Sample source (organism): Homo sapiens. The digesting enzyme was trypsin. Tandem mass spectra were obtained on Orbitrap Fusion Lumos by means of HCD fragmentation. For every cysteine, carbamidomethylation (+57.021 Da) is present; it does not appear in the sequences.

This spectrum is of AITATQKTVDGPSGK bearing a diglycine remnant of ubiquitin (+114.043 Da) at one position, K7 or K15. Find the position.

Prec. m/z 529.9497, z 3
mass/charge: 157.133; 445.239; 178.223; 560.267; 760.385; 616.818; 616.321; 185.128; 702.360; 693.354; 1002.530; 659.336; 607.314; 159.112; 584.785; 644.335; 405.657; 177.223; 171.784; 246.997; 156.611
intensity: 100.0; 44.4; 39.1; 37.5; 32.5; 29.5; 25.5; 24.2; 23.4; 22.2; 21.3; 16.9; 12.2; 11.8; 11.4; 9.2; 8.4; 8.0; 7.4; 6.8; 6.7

With the modification on K7 there is a fit to y5 at 445.239, y6 at 560.267 and y8 at 760.385; with it on K15 there is not. The site of modification is K7; the peptide is AITATQK(gg)TVDGPSGK.

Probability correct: 99%
Explained peaks:
157.133: a2
185.128: b2
445.239: y5
560.267: y6
607.314: y11-H2O++
616.321: y11++
616.818: y11++ M+1
659.336: y7
693.354: y13-H2O++
702.360: y13++
760.385: y8
1002.530: y9